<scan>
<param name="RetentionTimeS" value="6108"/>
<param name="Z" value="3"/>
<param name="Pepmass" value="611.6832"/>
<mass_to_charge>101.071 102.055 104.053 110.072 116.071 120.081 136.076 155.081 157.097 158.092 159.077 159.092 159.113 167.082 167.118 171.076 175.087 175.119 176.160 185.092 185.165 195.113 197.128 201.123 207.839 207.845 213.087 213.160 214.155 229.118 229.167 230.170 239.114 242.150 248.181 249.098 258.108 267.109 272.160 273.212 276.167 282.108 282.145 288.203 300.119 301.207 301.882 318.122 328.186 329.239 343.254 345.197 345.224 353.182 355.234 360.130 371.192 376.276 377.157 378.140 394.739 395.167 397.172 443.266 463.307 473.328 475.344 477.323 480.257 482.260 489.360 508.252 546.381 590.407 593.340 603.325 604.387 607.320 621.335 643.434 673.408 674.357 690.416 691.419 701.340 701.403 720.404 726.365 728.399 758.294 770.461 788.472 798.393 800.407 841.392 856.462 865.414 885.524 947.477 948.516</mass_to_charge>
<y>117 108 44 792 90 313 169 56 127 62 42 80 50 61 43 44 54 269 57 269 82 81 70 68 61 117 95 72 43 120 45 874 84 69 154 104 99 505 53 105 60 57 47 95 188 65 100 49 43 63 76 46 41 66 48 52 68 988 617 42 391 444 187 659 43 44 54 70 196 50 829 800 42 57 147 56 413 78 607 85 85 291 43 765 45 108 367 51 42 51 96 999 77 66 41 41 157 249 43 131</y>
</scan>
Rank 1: HEQILVLDPPSDLK(tmt)
Assignment confidence: very high, 99%
Formula: C80[13C]4H138N19[15N]O25 | Calculated mass: 1832.0247 Da | Error: +1.7 ppm | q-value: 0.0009 | Taxon: Mus musculus | Neutral mass: 1832.028 Da | Stretches of unproven order: H1-E2, L7-D8
Ion assignments: 788.47 = y_5 | 376.28 = y_1 | 230.17 = cleaved tag | 489.36 = y_2 | 508.25 = b_4 | 110.07 = H immonium | 691.42 = y_4 | 443.27 = y_6^2 | 377.16 = b_3-H2O | 621.34 = b_5 | 267.11 = b_2 | 395.17 = b_3 | 604.39 = y_3 | 394.74 = y_5^2 | 720.40 = b_6 | 185.09 = int(PS) | 885.52 = y_6 | 480.26 = a_4 | 300.12 = int(PSD) | 397.17 = int(DPPS) | 593.34 = a_5 | 948.52 = b_8 | 157.10 = int(PS-CO) | 229.12 = int(LD) | 101.07 = Q immonium | 102.06 = E immonium | 249.10 = b_2-H2O | 258.11 = int(EQ) | 770.46 = y_5-H2O | 213.09 = int(DP) | 673.41 = y_4-H2O | 239.11 = a_2 | 185.17 = int(LV-CO) | 195.11 = int(PP) | 213.16 = int(LV) | 242.15 = int(QI) | 201.12 = int(LD-CO) | 371.19 = int(EQI) | 353.18 = int(EQI-H2O) | 167.08 = int(PS-H2O) | 282.11 = int(PSD-H2O) | 603.33 = b_5-H2O | 355.23 = int(QIL) | 282.15 = int(PPS) | 214.16 = int(QI-CO) | 328.19 = int(VLD) | 167.12 = int(PP-CO) | 378.14 = b_3-NH3

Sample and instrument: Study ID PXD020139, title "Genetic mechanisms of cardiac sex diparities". The sample analysed here came from Mus musculus. The sample: material: heart; mixed conditions: sexes and strains or genotypes in one TMT set; fraction: 3. Peptides were produced with trypsin as the protease. The mass spectrometer used was Q Exactive HF, with HCD as the fragmentation method.